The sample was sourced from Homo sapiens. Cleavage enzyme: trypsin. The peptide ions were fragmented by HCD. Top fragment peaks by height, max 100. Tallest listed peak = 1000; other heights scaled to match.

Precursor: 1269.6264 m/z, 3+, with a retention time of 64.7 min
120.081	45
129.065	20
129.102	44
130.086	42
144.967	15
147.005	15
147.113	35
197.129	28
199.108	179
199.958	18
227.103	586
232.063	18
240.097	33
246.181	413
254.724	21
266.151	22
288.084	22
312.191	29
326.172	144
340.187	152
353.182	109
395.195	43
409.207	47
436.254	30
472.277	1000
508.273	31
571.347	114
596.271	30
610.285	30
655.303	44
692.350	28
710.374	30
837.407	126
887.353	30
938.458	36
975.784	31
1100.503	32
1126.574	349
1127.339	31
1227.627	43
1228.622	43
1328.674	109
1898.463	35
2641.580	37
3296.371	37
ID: ELQQENIISFFEDNFVPEISVTTPSQNEVPEVK [0.60]
Fragment ions: 147.113 = y1+, 246.181 = y2+, 472.277 = y4+, 571.347 = y5+, 1126.574 = y10+, 1227.627 = y11+, 1328.674 = y12+, 129.102 = y1-H2O+, 130.086 = y1-NH3+, 353.182 = b3-H2O+, 610.285 = b5-H2O+, 837.407 = b7-H2O+, 197.129 = int VP, 199.108 = int TP, 227.103 = int PE, 326.172 = int VPE, 340.187 = int PEI, 655.303 = int PSQNEV, 120.081 = imm F, 1228.622 = y11+ isotope